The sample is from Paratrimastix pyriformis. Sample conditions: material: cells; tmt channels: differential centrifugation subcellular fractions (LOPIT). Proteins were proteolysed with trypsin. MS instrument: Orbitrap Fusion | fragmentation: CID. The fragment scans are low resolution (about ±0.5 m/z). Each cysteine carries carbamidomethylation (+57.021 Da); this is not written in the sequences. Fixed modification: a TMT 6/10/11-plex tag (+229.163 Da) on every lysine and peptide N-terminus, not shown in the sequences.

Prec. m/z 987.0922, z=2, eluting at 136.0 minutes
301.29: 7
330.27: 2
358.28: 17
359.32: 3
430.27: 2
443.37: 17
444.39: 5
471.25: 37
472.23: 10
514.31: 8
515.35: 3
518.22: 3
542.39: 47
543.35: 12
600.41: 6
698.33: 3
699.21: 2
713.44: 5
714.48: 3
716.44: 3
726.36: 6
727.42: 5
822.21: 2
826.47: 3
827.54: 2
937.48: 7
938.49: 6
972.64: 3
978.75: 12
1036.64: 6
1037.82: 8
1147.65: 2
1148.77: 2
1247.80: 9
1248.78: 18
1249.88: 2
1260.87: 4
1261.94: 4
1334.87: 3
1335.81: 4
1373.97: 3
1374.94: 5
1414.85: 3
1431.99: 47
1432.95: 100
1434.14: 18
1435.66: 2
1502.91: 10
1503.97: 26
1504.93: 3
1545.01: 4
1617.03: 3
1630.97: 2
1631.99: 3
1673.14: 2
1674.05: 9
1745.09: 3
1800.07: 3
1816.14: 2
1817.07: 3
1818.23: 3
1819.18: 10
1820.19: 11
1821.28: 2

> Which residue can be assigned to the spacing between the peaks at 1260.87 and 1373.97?
Peak-to-peak difference 113.10; matches leucine or isoleucine (L/I), residue mass 113.08.

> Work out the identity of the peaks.
430.27 -> y4, 543.35 -> y5, 600.41 -> y6, 713.44 -> y7, 826.47 -> y8, 1036.64 -> y10, 1247.80 -> y12, 1334.87 -> y13, 1431.99 -> y14, 716.44 -> y14 2+, 1502.91 -> y15, 301.29 -> b1, 358.28 -> b2, 471.25 -> b3, 542.39 -> b4, 726.36 -> b6, 937.48 -> b8, 1147.65 -> b10, 1260.87 -> b11, 1373.97 -> b12, 1630.97 -> b15, 1414.85 -> y14-NH3, 330.27 -> a2, 443.37 -> a3, 514.31 -> a4, 359.32 -> b2 isotope, 472.23 -> b3 isotope, 714.48 -> y7 isotope

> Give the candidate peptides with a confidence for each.
AGLAPSPNPLLLGLSPAR - very strong

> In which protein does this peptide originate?
U3 small nucleolar RNA-associated protein 12 (PAPYR_6107, A0ABQ8UIC0), residues 1073 to 1090.

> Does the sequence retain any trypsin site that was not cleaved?
The peptide contains none.